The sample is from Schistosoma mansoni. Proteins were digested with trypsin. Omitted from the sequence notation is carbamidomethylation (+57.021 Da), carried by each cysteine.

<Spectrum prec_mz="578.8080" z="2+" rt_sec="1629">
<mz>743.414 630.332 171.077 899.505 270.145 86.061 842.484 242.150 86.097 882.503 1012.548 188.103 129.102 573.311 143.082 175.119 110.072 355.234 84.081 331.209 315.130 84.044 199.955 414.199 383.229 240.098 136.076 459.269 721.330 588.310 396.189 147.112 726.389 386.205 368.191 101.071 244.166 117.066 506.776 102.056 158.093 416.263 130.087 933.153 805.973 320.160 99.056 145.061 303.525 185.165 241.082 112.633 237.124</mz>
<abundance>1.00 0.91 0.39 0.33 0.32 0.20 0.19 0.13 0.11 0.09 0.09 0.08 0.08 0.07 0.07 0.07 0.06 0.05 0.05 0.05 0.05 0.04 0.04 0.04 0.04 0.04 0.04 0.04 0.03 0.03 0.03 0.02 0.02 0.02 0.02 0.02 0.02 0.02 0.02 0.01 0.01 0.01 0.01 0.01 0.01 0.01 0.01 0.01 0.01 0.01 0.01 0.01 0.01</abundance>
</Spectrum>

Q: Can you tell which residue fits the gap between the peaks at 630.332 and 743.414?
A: Measured gap 113.082 versus residue mass 113.084: a match to leucine or isoleucine (L/I).

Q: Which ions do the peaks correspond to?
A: 84.044 = imm Q-NH3; 86.097 = imm L/I; 101.071 = imm Q; 117.066 = a(2); 143.082 = internal P[Oxidation]G-CO; 145.061 = b(2); 158.093 = y(1)-NH3; 171.077 = internal P[Oxidation]G; 175.119 = y(1); 240.098 = b(3)-H2O; 270.145 = internal P[Oxidation]GV; 315.130 = b(4); 331.209 = y(3); 383.229 = internal P[Oxidation]GVL; 386.205 = a(5); 396.189 = b(5)-H2O; 414.199 = b(5); 459.269 = y(4); 506.776 = y(10)++; 573.311 = y(5); 630.332 = y(6); 726.389 = y(7)-NH3; 743.414 = y(7); 842.484 = y(8); 899.505 = y(9); 1012.548 = y(10)

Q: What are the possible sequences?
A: GSP[Oxidation]GVLGNQGVR (prob. 90%)